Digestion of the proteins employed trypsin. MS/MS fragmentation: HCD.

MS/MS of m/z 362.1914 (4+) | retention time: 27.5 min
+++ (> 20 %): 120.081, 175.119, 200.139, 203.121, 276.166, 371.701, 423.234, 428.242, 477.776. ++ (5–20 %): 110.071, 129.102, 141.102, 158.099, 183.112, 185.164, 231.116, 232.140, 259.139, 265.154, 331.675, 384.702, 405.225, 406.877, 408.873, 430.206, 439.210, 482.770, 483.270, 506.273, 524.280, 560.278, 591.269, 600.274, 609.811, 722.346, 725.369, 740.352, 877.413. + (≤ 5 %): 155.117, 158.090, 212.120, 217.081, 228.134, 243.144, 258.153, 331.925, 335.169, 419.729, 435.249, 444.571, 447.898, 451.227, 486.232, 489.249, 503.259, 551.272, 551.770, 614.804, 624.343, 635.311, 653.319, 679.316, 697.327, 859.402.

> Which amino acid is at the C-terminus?
That is arginine (R).

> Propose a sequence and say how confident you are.
NLVNKHSETFTR
Conf.: very strong

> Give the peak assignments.
- 175.12: y1
- 276.17: y2
- 423.23: y3
- 212.12: y3++
- 524.28: y4
- 653.32: y5
- 740.35: y6
- 877.41: y7
- 439.21: y7++
- 503.26: y8++
- 560.28: y9++
- 609.81: y10++
- 406.88: y10+++
- 444.57: y11+++
- 228.13: b2
- 158.09: y1-NH3
- 258.15: y2-H2O
- 259.14: y2-NH3
- 405.23: y3-H2O
- 506.27: y4-H2O
- 635.31: y5-H2O
- 722.35: y6-H2O
- 859.40: y7-H2O
- 430.21: y7-H2O++
- 551.27: y9-H2O++
- 551.77: y9-NH3++
- 200.14: a2
- 217.08: int(SE)
- 243.14: int(NK)
- 110.07: H immonium
- 120.08: F immonium

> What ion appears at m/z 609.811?
m/z 609.811 is y10++: the last 10 residues (VNKHSETFTR), charge 2+.

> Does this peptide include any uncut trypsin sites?
The sequence shows 1: after K5.